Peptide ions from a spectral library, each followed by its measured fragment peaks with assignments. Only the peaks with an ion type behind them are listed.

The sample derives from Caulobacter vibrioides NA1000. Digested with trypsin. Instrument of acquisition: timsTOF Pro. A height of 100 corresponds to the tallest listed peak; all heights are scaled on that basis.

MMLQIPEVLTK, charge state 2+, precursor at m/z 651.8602
mz[227.103] = 1 "internal PE"
mz[235.092] = 14 "a2"
mz[242.149] = 7 "internal LQ"
mz[248.161] = 2 "y2"
mz[263.086] = 13 "b2"
mz[326.171] = 8 "internal PEV"
mz[355.234] = 5 "internal LQI"
mz[358.160] = 1 "b3-H2O"
mz[361.244] = 7 "y3"
mz[373.191] = 8 "internal MLQ"
mz[376.171] = 15 "b3"
mz[439.254] = 9 "internal IPEV"
mz[460.311] = 8 "y4"
mz[476.234] = 3 "a4"
mz[486.273] = 3 "internal MLQI"
mz[487.200] = 2 "b4-NH3"
mz[504.231] = 14 "b4"
mz[512.310] = 1 "y9-NH3++"
mz[512.810] = 1 "y9-NH3++ isotope"
mz[520.818] = 1 "y9++"
mz[540.304] = 4 "internal PEVLT"
mz[571.348] = 1 "y5-H2O"
mz[586.335] = 1 "y10++"
mz[589.316] = 5 "a5"
mz[589.352] = 2 "y5"
mz[617.313] = 8 "b5"
mz[643.351] = 1 "parent-NH3++"
mz[668.400] = 4 "y6-H2O"
mz[686.407] = 100 "y6"
mz[799.490] = 29 "y7"
mz[909.538] = 6 "y8-H2O"
mz[910.525] = 11 "y8-NH3"
mz[927.549] = 19 "y8"
mz[1022.615] = 2 "y9-H2O"
mz[1040.631] = 19 "y9"
mz[1171.679] = 3 "y10"
mz[1302.709] = 1 "parent"
Certainty: almost certain

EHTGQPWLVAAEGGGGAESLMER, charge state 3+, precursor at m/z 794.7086
mz[304.163] = 52 "y2"
mz[567.329] = 26 "internal PWLVA"
mz[596.764] = 57 "y12++"
mz[635.309] = 35 "y5"
mz[679.834] = 61 "b13-H2O++"
mz[688.831] = 31 "b13++"
mz[717.341] = 40 "b14++"
mz[764.358] = 100 "y6"
mz[765.863] = 54 "b16-NH3++"
mz[836.374] = 42 "b7"
mz[949.451] = 64 "b8"
mz[1039.977] = 39 "b21++"
mz[1048.534] = 33 "b9"
mz[1063.483] = 26 "y11"
mz[1319.633] = 31 "b12"
mz[1334.586] = 24 "y14"
Certainty: almost certain

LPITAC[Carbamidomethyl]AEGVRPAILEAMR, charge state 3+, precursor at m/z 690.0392
mz[312.193] = 1 "internal PIT"
mz[324.226] = 2 "b3"
mz[425.275] = 2 "b4"
mz[706.888] = 2 "y13++"
mz[900.498] = 3 "y8"
mz[1056.595] = 2 "y9"
mz[1212.685] = 6 "y11"
mz[1341.727] = 3 "y12"
mz[1412.769] = 4 "y13"
mz[1572.794] = 9 "y14"
mz[1643.831] = 16 "y15"
mz[1726.873] = 1 "y16-H2O"
mz[1744.881] = 42 "y16"
mz[1857.964] = 27 "y17"
mz[1937.007] = 4 "y18-H2O"
mz[1955.020] = 55 "y18"
mz[2068.103] = 100 "parent"
Certainty: almost certain

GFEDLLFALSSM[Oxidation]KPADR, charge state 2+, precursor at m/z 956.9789
mz[358.162] = 2 "internal EDL"
mz[449.163] = 7 "b4"
mz[458.238] = 3 "y4"
mz[471.248] = 4 "internal EDLL"
mz[534.255] = 4 "a5"
mz[544.240] = 2 "b5-H2O"
mz[546.286] = 1 "y10++"
mz[562.251] = 5 "b5"
mz[586.331] = 2 "y5"
mz[647.339] = 3 "a6"
mz[675.331] = 4 "b6"
mz[733.378] = 1 "y6"
mz[820.398] = 5 "y7"
mz[875.422] = 1 "b8-H2O"
mz[907.424] = 10 "y8"
mz[1020.510] = 4 "y9"
mz[1091.559] = 4 "y10"
mz[1238.628] = 4 "y11"
mz[1351.701] = 1 "y12"
mz[1912.947] = 100 "parent"
Certainty: almost certain

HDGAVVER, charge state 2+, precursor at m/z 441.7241
mz[225.096] = 2 "a2"
mz[229.117] = 1 "internal VE"
mz[235.082] = 4 "b2-H2O"
mz[244.091] = 8 "internal DGA"
mz[253.092] = 12 "b2"
mz[287.135] = 7 "y2-NH3"
mz[292.101] = 5 "b3-H2O"
mz[304.158] = 2 "y2"
mz[310.112] = 2 "b3"
mz[343.159] = 5 "internal DGAV"
mz[353.157] = 3 "a4"
mz[381.149] = 10 "b4"
mz[386.202] = 11 "y3-NH3"
mz[403.228] = 5 "y3"
mz[452.222] = 6 "a5"
mz[480.222] = 9 "b5"
mz[502.296] = 6 "y4"
mz[573.336] = 7 "y5"
mz[579.291] = 3 "b6"
mz[612.340] = 4 "y6-H2O"
mz[630.354] = 88 "y6"
mz[708.332] = 5 "b7"
mz[727.380] = 2 "y7-H2O"
mz[745.382] = 100 "y7"
mz[882.443] = 53 "parent"
Certainty: almost certain